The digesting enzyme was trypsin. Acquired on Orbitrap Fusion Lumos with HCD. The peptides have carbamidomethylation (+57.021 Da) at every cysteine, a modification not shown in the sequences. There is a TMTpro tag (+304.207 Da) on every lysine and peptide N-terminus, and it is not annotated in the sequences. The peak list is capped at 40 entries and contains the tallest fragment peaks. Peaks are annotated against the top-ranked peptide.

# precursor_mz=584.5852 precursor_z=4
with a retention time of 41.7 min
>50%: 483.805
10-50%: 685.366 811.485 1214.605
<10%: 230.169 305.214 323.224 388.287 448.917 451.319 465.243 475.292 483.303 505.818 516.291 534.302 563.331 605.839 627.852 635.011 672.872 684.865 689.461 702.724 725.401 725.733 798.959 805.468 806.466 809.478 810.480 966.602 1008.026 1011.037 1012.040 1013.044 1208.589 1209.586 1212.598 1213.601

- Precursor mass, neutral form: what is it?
  2334.312 Da, i.e. (m/z − 1.00728) × 4.

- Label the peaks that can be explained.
  451.319  y1
966.602  y5
483.805  y5(2+)
605.839  y7(2+)
465.243  b1
505.818  b3(2+)
563.331  b4(2+)
627.852  b5(2+)
685.366  b6(2+)
689.461  y3-NH3
475.292  y5-NH3(2+)
516.291  internal PYVR
305.214  intact tag

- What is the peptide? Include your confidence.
  CLKDEDPYVRK
Confidence in the match: 0.99

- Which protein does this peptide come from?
  AP-1 complex subunit beta-1 (AP1B1, Q10567), residues 129 to 139; number of other genes with the same peptide: 1.